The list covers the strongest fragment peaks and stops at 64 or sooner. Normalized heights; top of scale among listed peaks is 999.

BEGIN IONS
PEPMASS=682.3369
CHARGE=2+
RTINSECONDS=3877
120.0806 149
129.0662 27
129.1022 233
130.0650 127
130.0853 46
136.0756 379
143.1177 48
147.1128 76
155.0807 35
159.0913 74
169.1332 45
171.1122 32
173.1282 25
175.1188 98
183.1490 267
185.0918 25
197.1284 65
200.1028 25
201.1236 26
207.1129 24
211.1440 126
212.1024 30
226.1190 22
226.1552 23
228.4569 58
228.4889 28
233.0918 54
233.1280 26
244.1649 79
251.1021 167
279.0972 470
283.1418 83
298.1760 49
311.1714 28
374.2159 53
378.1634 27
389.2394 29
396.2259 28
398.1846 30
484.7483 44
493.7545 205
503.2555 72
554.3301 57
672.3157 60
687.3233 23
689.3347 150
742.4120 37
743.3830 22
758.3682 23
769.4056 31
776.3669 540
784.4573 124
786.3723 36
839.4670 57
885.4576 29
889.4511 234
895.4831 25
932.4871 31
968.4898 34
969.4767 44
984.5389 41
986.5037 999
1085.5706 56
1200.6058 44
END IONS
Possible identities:
1. YDVPLSWEQAR, 99%
PTMs: none | Elemental formula: C62H90N16O19 | Theoretical neutral mass: 1362.6568 Da | Explained intensity: 69% | Backbone bonds with an ion: 9 of 10 | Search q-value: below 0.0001 | From protein: Germinal-center associated nuclear protein (MCM3AP, O60318) | Location: 1786-1796 | Precursor neutral mass: 1362.659 Da
What each peak is: 136.0756 is Imm-Y, 159.0913 is Imm-W, 169.1332 is int. VP-CO, 173.1282 is int. LS-CO, 175.1188 is y1, 183.1490 is int. PL-CO, 197.1284 is int. VP, 200.1028 is int. QA, 201.1236 is int. LS, 211.1440 is int. PL, 251.1021 is a2, 279.0972 is b2, 298.1760 is int. PLS, 374.2159 is y3, 378.1634 is b3, 484.7483 is y8-H2O++, 493.7545 is y8++, 503.2555 is y4, 689.3347 is y5, 776.3669 is y6, 889.4511 is y7, 968.4898 is y8-H2O, 969.4767 is y8-NH3, 986.5037 is y8, 1085.5706 is y9, 1200.6058 is y10

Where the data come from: The origin of the sample is Homo sapiens. For digestion, trypsin was used. Fragmentation by HCD; spectra measured on Orbitrap Exploris 480.